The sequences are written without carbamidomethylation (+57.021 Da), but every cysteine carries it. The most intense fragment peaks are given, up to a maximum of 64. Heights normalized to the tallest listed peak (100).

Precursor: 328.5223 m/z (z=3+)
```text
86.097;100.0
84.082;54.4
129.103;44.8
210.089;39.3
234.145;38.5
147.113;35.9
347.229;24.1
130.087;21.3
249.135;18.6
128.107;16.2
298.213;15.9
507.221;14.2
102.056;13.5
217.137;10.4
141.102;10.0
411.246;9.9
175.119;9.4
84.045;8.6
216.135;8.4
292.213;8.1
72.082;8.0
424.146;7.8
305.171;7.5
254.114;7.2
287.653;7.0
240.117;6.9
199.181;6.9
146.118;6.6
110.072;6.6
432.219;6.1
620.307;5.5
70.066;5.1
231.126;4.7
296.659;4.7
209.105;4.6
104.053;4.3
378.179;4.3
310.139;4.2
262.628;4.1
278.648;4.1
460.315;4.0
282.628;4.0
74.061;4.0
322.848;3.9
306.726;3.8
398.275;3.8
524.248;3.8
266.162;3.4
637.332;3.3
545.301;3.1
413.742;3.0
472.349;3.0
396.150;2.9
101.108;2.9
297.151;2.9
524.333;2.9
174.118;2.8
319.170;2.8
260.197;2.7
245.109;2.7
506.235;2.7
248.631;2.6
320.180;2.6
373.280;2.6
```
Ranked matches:
  KHEELLSK (99%)
Mods: none; Formula: C43H74N12O14; Intensity explained: 64%; Bonds covered: 5 of 7; Organism: Saccharomyces cerevisiae; Measured neutral mass: 982.545 Da
Marked peaks: 74.061 [y1++], 84.045 [imm(E-H2O)], 84.082 [imm(K-NH3)], 86.097 [imm(L/I)], 101.108 [a1+], 102.056 [imm(E)], 110.072 [imm(H)], 129.103 [y1-H2O+], 130.087 [y1-NH3+], 147.113 [y1+], 174.118 [y3++], 216.135 [y2-H2O+], 234.145 [y2+], 249.135 [b2-NH3+], 254.114 [b4-NH3++], 262.628 [b4++], 266.162 [b2+], 319.170 [b5++], 322.848 [precursor-NH3+++], 347.229 [y3+], 378.179 [b3-NH3+], 396.150 [int(HEE)], 460.315 [y4+], 506.235 [b4-H2O+], 507.221 [b4-NH3+], 524.248 [b4+], 620.307 [b5-NH3+], 637.332 [b5+]

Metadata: In terms of species, the sample is from Saccharomyces cerevisiae. Experimental condition: treatment: anti-FLAG pull-down (bait Xrn1-FLAG); extract: SDS-PAGE in-gel tryptic digest. Digestion enzyme: trypsin. Which instrument and fragmentation? Q Exactive and HCD.